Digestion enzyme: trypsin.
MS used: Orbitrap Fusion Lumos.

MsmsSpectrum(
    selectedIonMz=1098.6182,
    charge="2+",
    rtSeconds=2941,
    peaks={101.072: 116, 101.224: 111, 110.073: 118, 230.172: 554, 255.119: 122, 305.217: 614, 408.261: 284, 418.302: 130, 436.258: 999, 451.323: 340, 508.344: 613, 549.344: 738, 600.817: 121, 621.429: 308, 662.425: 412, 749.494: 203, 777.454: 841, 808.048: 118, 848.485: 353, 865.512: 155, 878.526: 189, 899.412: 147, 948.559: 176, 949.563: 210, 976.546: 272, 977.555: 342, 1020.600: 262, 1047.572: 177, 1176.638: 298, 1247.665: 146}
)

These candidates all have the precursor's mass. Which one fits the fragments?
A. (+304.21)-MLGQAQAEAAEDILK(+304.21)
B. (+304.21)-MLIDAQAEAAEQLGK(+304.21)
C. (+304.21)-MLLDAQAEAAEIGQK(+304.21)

B, (+304.21)-MLIDAQAEAAEQLGK(+304.21). Compare the matched b and y ions: 3 for A, 16 for B and 14 for C.

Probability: 99%
Fragment matches:
b1	436.258
b4	777.454
b2	549.344
cleaved tag	305.217
y2	508.344
b3	662.425
b5	848.485
y1	451.323
y3	621.429
b8	1176.638
a1	408.261
b6	976.546
y7	1020.600
y6	949.563
y4	749.494
y5	878.526
b7	1047.572
a6	948.559
b9	1247.665
immonium Q	101.072